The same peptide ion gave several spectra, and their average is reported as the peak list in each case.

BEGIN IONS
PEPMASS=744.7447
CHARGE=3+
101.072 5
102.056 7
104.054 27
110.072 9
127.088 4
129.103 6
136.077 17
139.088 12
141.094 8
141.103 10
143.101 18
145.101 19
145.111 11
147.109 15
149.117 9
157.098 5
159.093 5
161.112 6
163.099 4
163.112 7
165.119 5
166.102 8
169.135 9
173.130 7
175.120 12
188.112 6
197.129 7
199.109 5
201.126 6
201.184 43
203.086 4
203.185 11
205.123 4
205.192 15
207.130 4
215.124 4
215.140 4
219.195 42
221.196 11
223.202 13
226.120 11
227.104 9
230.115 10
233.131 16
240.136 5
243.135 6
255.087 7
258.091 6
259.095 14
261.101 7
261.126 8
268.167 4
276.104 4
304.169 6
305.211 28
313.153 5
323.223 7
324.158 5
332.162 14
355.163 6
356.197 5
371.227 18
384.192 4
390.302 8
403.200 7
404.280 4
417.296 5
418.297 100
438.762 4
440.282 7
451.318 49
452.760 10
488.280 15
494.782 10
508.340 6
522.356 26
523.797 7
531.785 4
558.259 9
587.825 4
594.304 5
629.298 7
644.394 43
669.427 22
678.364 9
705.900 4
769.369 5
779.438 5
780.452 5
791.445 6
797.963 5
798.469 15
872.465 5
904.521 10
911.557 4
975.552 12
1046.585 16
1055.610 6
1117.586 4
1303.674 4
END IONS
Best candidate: [+304.2054]-IPEPYAAMGSLEFAK[+304.2054]
Match probability: 99%
PTMs: an iTRAQ 8-plex tag on the N-terminus and an iTRAQ 8-plex tag on K15 | Chemical formula: C89[13C]14H162N22[15N]2O28S | Calculated mass: 2231.2122 Da | Cleavages seen: 11 of 14 | Protein match: Glutamate-pyruvate aminotransferase AlaC (alaC, P77434) | Species: Escherichia coli
Peak annotations: 102.056 is E immonium, 104.054 is M immonium, 136.077 is Y immonium, 258.091 is int MGS-H2O, 276.104 is int MGS, 305.211 is whole tag, 324.158 is int PEP, 332.162 is int PYA, 390.302 is a1, 403.200 is int PYAA, 418.297 is b1, 451.318 is y1, 522.356 is y2, 558.259 is int PEPYA, 629.298 is int PEPYAA, 644.394 is b3, 669.427 is y3, 780.452 is y4-H2O, 798.469 is y4, 904.521 is b5, 911.557 is y5, 975.552 is b6, 1046.585 is b7, 1055.610 is y7, 1303.674 is b10-H2O

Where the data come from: Material from Escherichia coli was analysed. Fragmentation technique: HCD.